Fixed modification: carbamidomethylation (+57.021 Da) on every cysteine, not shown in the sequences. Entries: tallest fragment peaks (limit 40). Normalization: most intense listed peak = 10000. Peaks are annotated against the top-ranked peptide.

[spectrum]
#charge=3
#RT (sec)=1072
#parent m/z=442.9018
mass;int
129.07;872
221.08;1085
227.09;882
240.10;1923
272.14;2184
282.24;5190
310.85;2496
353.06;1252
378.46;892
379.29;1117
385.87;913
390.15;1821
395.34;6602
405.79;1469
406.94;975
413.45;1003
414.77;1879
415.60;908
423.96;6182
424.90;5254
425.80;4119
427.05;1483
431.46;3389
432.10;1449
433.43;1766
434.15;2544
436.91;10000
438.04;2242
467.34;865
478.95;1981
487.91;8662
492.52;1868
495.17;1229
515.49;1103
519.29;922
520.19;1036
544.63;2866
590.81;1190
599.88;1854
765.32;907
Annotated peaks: precursor-H2O+++ at 436.91 | y8++ at 487.91 | y7++ at 423.96 | y9++ at 544.63 | y5++ at 310.85 | b2 at 240.10 | b3 at 353.06 | b10++ at 590.81 | y4 at 519.29 | y1-H2O at 129.07
Proposed peptide: (pyro)-QQLKPETDKEK, 0.99
PTMs: cyclisation to pyroglutamate on the N-terminus
Formula: C57H95N15O21
Bond coverage: 6 of 10

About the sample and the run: Untargeted LC-MS runs of samples labelled Opuntia (prickly pear cactus), in two groups coded E and EndoR that were acquired on different occasions. Digestion: trypsin. Note that fragmentation was by CID. Expect fragment mass errors of up to 0.5 m/z.